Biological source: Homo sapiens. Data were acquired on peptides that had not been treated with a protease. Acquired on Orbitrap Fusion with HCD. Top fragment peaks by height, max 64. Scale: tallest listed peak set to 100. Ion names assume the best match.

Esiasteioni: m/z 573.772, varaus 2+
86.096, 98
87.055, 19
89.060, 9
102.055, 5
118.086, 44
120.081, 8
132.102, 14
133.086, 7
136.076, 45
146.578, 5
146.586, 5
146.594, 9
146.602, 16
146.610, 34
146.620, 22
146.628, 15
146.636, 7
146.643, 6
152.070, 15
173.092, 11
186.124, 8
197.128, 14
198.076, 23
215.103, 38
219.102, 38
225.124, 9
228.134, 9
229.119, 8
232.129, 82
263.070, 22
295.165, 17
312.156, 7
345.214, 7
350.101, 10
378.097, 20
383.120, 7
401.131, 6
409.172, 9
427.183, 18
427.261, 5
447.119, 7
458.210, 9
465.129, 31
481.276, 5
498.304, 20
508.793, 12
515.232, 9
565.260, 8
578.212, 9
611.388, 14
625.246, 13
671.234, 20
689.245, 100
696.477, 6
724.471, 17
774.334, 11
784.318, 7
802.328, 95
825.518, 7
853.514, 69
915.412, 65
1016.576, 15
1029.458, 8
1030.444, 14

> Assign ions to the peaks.
- y1, 118.09
- y2, 232.13
- y3, 345.21
- b2, 225.12
- b3, 312.16
- b4, 427.18
- b6, 689.25
- b7, 802.33
- b8, 915.41
- b9, 1029.46
- y2-NH3, 215.10
- b4-H2O, 409.17
- b6-CH4SO, 625.25
- b6-H2O, 671.23
- b7-H2O, 784.32
- a2, 197.13
- a7, 774.33
- precursor-NH3²⁺, 565.26
- int(IN), 228.13
- int(DL), 229.12
- int(DM(+15.99)), 263.07
- int(SDM(+15.99)), 350.10
- int(DM(+15.99)D), 378.10
- int(SDM(+15.99)D), 465.13
- L/I immonium, 86.10
- N immonium, 87.06

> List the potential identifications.
1. (-17.03)-QLSDM(+15.99)DLINV, probability 99%

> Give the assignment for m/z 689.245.
The peak at m/z 689.245 is assigned to b6, which represents the first 6 residues (QLSDMD), charge 1+.

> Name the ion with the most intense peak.
m/z: 689.245 | Ion: b6 | Description: the first 6 residues (QLSDMD), charge 1+

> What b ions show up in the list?
b2, b3, b4, b6, b7, b8 and b9.